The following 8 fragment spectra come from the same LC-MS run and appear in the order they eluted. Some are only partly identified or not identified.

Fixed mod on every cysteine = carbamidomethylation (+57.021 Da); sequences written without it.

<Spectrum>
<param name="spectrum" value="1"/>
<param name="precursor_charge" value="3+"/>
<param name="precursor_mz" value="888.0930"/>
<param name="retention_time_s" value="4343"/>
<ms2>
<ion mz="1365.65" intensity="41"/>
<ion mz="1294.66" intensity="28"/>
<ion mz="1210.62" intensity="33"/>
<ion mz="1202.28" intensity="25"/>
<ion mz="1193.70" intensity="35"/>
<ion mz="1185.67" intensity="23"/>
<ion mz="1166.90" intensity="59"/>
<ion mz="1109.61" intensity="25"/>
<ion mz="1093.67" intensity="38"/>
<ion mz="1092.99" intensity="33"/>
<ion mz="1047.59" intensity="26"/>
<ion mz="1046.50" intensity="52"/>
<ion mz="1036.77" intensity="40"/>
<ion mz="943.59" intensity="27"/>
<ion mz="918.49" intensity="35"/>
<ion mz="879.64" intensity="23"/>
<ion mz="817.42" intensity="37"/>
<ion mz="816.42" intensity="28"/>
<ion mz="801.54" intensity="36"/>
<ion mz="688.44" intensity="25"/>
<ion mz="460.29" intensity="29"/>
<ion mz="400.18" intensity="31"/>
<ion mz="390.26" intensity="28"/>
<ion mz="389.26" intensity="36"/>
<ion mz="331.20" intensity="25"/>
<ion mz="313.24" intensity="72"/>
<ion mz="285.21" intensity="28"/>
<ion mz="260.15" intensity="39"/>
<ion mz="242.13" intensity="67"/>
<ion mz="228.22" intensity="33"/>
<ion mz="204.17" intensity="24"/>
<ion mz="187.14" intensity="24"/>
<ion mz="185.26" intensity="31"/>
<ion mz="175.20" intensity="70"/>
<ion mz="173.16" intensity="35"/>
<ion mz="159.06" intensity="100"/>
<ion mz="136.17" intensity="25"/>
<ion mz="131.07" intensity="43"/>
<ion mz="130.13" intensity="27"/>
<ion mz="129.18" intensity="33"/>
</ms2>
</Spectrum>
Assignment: SATAFLADFHHVATFGATENQGVDR
Estimated probability: 0.99
Elemental formula: C117H172N34O38
Intensity explained: 62%
Stretches of unproven order: S1-A2, A7-D8, F9-H10, H11-V12, G16-A17, N20-G22, V23-D24
Marked peaks: 131.07 a2, 159.06 b2, 175.20 y1, 242.13 b3-H2O, 260.15 b3, 331.20 b4, 389.26 y3, 460.29 b5-H2O, 688.44 y6, 801.54 y15(2+), 817.42 y7, 918.49 y8, 943.59 y17(2+), 1036.77 y19(2+), 1046.50 y10, 1047.59 y10+i, 1092.99 y20(2+), 1166.90 y21(2+), 1193.70 y11, 1202.28 y22(2+), 1294.66 y12, 1365.65 y13

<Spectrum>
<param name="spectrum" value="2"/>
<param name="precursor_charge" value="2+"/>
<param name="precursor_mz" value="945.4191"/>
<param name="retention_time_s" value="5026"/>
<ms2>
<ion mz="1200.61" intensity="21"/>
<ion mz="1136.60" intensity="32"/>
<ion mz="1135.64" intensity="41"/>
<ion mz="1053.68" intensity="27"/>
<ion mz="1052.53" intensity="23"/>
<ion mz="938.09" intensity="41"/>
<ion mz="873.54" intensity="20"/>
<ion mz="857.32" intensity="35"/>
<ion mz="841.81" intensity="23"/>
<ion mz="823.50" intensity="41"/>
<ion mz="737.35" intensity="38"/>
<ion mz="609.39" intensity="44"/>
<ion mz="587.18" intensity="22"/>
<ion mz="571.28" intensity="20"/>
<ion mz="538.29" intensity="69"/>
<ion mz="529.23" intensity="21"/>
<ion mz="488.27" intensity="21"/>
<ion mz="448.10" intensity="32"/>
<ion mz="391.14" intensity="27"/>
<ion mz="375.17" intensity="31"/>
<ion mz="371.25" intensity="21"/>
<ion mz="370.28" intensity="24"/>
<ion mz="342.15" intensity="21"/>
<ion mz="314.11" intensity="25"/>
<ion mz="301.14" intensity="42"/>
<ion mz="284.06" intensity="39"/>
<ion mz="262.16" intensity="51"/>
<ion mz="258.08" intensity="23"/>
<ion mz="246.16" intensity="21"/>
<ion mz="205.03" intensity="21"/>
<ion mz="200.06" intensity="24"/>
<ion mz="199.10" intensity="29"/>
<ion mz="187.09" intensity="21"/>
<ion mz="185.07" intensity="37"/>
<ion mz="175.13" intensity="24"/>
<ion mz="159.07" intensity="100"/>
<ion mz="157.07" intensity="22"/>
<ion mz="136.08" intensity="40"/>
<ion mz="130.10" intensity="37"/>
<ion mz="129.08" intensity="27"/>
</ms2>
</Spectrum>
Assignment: WNM(ox)GWM(ox)NDTLAYISR
Estimated probability: 0.99
Elemental formula: C83H120N22O25S2
Intensity explained: 38%
Stretches of unproven order: W1-N2, G4-M6, N7-D8, T9-L10
Marked peaks: 136.08 imm. Y, 157.07 y1-H2O, 175.13 y1, 262.16 y2, 284.06 b2-NH3, 301.14 b2, 375.17 y3, 448.10 b3, 488.27 b4-NH3, 538.29 y4, 609.39 y5, 823.50 y7, 1052.53 y9

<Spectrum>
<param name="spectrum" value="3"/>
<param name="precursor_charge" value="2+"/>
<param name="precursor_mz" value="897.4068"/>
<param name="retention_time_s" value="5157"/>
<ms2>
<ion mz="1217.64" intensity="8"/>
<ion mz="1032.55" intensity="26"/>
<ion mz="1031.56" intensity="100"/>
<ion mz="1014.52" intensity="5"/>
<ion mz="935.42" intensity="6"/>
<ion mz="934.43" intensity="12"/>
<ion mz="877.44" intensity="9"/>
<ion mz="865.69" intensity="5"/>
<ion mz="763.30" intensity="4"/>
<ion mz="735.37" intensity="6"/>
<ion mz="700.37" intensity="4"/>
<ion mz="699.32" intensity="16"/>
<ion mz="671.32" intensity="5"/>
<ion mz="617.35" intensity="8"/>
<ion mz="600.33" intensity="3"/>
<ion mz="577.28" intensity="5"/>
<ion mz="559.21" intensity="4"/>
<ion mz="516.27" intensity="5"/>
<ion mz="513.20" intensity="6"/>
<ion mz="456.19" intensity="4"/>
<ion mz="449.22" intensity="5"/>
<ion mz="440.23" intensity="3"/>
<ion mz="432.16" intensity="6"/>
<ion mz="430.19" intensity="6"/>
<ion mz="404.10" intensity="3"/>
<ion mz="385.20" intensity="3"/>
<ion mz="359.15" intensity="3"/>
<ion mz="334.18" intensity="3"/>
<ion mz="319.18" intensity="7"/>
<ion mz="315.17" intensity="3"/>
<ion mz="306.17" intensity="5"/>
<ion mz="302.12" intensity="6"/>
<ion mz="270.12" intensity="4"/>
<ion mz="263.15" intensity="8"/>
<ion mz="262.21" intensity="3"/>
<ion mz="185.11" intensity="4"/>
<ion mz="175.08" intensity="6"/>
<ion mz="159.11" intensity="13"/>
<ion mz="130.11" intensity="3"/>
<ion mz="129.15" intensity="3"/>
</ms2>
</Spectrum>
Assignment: AGWDM(ox)WPGPYGQLGSR
Estimated probability: 0.99
Elemental formula: C81H112N22O23S
Intensity explained: 73%
Stretches of unproven order: A1-G2, P9-Y10, G11-Q12
Marked peaks: 129.15 b2, 159.11 imm. W, 175.08 y1, 262.21 y2, 302.12 y3-NH3, 315.17 b3, 319.18 y3, 430.19 b4, 432.16 y4, 516.27 y10(2+), 559.21 b5-H2O, 577.28 b5, 617.35 y6, 735.37 a6, 763.30 b6, 877.44 y8, 934.43 y9, 935.42 y9+i, 1031.56 y10, 1032.55 y10+i, 1217.64 y11

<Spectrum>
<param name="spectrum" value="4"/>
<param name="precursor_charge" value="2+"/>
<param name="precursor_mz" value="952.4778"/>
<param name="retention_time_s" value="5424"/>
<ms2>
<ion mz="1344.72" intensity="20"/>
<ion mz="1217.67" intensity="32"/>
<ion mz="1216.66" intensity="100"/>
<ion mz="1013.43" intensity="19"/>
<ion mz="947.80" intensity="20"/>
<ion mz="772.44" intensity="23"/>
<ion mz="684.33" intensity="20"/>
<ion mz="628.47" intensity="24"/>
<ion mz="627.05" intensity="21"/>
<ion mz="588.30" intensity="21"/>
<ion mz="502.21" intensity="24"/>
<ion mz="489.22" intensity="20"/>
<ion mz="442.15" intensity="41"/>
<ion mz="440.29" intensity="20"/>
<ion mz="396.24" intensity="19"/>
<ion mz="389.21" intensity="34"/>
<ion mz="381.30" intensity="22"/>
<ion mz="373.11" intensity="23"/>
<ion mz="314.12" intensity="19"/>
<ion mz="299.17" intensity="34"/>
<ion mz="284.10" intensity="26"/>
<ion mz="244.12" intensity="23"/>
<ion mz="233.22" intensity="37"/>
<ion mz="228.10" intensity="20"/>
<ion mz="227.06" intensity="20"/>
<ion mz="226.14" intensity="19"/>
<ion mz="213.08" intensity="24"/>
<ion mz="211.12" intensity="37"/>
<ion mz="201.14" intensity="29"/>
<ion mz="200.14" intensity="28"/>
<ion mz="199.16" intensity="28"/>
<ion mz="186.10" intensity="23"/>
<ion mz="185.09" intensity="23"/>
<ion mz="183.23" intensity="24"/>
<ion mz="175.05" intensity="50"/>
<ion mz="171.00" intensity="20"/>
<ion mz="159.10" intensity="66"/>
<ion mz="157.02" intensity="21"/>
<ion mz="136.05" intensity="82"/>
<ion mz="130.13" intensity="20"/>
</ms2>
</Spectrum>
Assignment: MGWNAQPTAQVIFEGVR
Estimated probability: 0.90
Elemental formula: C85H130N24O24S
Intensity explained: 33%
Stretches of unproven order: M1-N4, P7-V16
Marked peaks: 157.02 y1-H2O, 159.10 imm. W, 171.00 b2-H2O, 175.05 y1, 314.12 y3-NH3, 442.15 y4-H2O, 489.22 b4, 1216.66 y11, 1217.67 y11+i, 1344.72 y12

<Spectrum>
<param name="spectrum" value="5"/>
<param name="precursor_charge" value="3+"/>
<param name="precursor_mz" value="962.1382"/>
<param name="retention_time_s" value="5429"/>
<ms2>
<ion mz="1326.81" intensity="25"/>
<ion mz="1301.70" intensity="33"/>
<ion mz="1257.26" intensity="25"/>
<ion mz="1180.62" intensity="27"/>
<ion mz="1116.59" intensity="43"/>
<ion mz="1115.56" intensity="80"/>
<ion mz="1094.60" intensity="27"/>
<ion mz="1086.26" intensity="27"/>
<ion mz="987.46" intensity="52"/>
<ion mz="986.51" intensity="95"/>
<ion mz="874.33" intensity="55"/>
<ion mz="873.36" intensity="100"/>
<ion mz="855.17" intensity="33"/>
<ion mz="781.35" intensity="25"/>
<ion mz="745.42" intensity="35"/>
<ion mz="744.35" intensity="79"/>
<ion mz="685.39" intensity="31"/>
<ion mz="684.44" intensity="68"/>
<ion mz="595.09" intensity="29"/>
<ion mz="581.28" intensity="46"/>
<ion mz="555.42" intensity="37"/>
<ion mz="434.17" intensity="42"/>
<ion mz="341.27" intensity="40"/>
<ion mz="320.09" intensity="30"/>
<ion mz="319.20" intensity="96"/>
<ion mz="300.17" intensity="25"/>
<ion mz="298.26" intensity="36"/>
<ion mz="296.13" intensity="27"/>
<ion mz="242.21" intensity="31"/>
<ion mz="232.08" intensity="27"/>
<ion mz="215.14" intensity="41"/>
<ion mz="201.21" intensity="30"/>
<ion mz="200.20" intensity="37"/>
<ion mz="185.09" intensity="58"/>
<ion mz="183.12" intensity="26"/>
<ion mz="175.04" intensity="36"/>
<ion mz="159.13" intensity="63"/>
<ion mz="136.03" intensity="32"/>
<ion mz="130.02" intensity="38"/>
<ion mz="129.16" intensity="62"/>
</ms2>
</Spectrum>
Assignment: KIVTIEPSLSTEGNNWEIEYFDSGR
Estimated probability: 0.99
Elemental formula: C128H194N32O44
Intensity explained: 68%
Stretches of unproven order: K1-I2, T4-I5, S8-N15
Marked peaks: 136.03 imm. Y, 159.13 imm. W, 175.04 y1, 215.14 y2-NH3, 232.08 y2, 242.21 b2, 319.20 y3, 341.27 b3, 434.17 y4, 555.42 b5, 581.28 y5, 684.44 b6, 685.39 b6+i, 744.35 y6, 745.42 y6+i, 781.35 b7, 873.36 y7, 874.33 y7+i, 986.51 y8, 987.46 y8+i, 1115.56 y9, 1116.59 y9+i, 1301.70 y10

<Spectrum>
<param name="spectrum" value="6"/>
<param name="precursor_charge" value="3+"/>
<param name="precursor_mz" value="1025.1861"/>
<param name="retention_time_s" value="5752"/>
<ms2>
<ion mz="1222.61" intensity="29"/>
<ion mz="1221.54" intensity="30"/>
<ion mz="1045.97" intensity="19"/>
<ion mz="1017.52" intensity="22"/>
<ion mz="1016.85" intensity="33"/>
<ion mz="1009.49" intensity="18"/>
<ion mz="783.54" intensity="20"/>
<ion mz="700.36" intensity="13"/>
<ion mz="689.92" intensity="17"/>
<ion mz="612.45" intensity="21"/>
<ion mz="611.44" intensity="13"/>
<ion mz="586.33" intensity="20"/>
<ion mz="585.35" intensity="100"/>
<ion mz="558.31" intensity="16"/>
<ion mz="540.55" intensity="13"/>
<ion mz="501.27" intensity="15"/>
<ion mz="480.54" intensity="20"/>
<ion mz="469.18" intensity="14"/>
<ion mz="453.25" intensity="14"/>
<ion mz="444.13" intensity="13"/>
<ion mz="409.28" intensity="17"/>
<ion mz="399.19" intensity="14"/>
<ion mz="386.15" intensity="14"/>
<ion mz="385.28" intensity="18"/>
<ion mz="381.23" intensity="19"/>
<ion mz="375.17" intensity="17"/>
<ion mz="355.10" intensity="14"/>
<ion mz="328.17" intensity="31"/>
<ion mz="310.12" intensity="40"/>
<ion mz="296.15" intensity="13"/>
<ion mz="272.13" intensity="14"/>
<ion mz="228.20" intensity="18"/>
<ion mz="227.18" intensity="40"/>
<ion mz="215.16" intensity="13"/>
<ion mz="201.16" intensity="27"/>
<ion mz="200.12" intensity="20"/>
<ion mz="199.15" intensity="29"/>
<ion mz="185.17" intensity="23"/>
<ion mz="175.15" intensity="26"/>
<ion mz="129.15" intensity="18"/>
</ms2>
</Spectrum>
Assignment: LLTVAAQTADIVGLTGGDGVPDGDHDPLAER
Estimated probability: 0.90
Elemental formula: C131H213N37O48
Intensity explained: 50%
Stretches of unproven order: V4-D10, I11-V20, P21-D22, G23-H25, P27-L28, A29-E30
Marked peaks: 175.15 y1, 199.15 a2, 227.18 b2, 310.12 b3-H2O, 328.17 b3, 375.17 y3, 409.28 b4-H2O, 585.35 y5, 586.33 y5+i, 611.44 y11(2+), 700.36 y6, 1009.49 y9, 1045.97 y21(2+), 1221.54 y11, 1222.61 y11+i

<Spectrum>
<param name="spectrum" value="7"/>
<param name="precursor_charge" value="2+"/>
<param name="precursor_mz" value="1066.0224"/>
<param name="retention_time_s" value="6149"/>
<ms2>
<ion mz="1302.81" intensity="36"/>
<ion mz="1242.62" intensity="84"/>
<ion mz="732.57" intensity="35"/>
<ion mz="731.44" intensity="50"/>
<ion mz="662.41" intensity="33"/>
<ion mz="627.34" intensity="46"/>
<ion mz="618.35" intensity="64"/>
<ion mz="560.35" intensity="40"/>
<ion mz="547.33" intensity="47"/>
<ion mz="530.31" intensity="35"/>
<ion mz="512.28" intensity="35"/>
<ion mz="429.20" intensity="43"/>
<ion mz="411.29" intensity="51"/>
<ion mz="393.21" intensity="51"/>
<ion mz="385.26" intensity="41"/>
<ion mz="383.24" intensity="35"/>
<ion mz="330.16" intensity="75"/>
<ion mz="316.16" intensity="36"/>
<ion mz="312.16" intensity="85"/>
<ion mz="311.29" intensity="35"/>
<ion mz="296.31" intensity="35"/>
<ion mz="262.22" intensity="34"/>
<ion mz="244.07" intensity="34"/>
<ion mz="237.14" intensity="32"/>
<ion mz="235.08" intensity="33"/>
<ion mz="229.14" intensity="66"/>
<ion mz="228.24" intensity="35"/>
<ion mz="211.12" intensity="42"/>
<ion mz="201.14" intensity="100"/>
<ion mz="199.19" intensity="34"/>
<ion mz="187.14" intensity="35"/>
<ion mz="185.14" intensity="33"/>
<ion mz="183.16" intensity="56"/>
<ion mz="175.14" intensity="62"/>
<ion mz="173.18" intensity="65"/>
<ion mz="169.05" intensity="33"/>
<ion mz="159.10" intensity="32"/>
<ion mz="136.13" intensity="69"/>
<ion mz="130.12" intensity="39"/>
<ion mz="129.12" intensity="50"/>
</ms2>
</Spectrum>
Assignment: EVTVESMIPVVNHAINESY
Estimated probability: 0.90
Elemental formula: C93H147N23O32S
Intensity explained: 37%
Stretches of unproven order: E1-V2, E5-I8, P9-I15, N16-Y19
Marked peaks: 136.13 imm. Y, 201.14 a2, 211.12 b2-H2O, 229.14 b2, 312.16 b3-H2O, 330.16 b3, 411.29 b4-H2O, 429.20 b4, 512.28 y4, 627.34 b6-H2O, 1242.62 y11

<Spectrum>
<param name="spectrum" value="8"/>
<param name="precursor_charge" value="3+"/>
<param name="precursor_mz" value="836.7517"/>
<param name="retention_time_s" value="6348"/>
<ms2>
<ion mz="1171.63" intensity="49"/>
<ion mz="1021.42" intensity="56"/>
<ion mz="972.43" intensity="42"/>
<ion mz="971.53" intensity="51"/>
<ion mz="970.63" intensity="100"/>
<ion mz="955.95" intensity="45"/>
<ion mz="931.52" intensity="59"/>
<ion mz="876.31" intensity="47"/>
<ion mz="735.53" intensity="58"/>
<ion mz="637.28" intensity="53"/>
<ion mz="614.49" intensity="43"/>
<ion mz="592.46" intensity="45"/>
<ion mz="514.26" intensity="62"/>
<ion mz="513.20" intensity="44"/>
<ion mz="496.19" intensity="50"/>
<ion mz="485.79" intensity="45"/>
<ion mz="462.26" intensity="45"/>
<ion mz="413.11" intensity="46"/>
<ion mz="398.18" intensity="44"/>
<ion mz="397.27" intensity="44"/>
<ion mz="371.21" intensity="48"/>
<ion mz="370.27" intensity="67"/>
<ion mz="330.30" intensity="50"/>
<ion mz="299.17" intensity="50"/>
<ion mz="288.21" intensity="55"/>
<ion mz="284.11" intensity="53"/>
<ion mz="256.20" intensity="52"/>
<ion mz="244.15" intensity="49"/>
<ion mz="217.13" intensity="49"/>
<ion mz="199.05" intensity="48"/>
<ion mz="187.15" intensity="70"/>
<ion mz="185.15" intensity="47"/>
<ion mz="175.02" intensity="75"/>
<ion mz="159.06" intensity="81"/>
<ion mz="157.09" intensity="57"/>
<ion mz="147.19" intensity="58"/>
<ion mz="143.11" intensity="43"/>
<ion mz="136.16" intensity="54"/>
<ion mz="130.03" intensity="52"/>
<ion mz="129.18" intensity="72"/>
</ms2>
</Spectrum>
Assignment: SQPWILAYEDANVDVGLAAGFSGK
Estimated probability: 0.60
Marked peaks: 136.16 imm. Y, 147.19 y1, 159.06 imm. W, 637.28 y7, 735.53 b13-H2O(2+), 1021.42 y11

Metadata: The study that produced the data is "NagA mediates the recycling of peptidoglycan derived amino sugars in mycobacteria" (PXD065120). Sample organism: Mycolicibacterium smegmatis. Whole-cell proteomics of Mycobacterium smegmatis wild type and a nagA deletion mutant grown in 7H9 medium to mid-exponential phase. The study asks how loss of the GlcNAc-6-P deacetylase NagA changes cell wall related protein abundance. The peptides result from digestion with trypsin. MS used: Orbitrap Fusion. The fragment scans are low resolution (about ±0.5 m/z).